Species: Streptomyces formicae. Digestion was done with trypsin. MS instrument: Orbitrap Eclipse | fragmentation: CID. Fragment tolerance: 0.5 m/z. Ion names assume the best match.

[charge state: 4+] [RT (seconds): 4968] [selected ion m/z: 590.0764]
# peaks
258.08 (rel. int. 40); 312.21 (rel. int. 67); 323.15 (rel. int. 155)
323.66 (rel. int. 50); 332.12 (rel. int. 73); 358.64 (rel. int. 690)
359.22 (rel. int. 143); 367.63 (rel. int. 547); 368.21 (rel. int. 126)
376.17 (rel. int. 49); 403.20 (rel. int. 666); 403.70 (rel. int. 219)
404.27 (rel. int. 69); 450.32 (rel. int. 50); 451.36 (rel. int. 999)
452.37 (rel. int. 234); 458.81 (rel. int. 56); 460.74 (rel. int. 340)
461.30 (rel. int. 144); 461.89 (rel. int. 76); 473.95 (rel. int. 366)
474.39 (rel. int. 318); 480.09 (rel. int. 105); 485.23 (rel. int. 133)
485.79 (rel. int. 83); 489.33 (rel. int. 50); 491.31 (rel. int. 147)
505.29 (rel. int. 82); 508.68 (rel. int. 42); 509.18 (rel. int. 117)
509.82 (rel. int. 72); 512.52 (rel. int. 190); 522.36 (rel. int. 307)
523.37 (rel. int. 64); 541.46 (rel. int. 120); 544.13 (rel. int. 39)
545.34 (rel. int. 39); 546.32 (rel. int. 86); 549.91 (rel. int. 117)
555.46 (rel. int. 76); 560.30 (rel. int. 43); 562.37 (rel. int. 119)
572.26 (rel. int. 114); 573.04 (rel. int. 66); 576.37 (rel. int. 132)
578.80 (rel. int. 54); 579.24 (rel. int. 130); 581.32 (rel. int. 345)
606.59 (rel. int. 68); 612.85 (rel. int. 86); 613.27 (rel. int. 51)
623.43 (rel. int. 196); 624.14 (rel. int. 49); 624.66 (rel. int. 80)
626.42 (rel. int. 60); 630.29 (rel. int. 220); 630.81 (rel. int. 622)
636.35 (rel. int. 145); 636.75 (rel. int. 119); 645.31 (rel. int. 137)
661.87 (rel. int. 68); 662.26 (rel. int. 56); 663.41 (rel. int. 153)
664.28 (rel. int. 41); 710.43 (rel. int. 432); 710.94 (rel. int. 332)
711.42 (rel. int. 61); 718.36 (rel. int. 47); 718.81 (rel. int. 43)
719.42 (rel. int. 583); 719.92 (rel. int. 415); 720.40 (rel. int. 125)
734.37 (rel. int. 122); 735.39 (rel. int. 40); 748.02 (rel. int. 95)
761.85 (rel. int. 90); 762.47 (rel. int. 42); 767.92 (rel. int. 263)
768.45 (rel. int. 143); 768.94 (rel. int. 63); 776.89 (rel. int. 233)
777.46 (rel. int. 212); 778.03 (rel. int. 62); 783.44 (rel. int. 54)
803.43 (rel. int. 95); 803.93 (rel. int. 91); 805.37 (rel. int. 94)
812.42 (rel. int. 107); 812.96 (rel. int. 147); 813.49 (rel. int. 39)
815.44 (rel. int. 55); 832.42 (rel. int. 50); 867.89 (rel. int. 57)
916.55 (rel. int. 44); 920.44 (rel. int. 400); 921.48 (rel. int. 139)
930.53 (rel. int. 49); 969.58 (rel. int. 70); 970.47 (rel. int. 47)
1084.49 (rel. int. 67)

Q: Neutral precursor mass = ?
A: It comes to 2356.276 Da, via (m/z − 1.00728) × 4.

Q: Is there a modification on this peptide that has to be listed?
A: Yes, modified as follows: a TMTpro tag on the N-terminus and a TMTpro tag on K18.

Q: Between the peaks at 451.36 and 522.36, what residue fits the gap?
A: Observed difference: 71.00. Matching residue: alanine (A). Residue mass: 71.04.

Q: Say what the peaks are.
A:
- 451.36: y1 +K(tmtpro)
- 522.36: y2 +A
- 623.43: y3 +T
- 312.21: y3(2+)
- 719.42: y11(2+)
- 776.89: y12(2+) +D
- 812.42: y13(2+) +A
- 505.29: b2 +(tmtpro)-AE
- 576.37: b3 +A
- 663.41: b4 +S
- 734.37: b5 +A
- 805.37: b6 +A
- 920.44: b7 +D
- 626.42: b10(2+) +PYA
- 718.36: b12(2+) +AL
- 832.42: b14(2+) +DL
- 645.31: b4-18
- 452.37: y1 13C
- 523.37: y2 13C
- 664.28: b4 13C
- 735.39: b5 13C
- 921.48: b7 13C

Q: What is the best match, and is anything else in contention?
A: (tmtpro)-AEASAADPYAALDLATAK(tmtpro)
Confidence: 99%

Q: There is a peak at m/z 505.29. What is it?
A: Peak m/z 505.29 -> b2: the first 2 residues (AE), charge 1+.

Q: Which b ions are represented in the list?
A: b2, b3, b4, b5, b6, b7, b10, b12 and b14.

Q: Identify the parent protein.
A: Ribosome hibernation promoting factor (hpf, A0A291Q904), residues 71 to 88.

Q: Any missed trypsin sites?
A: It has none.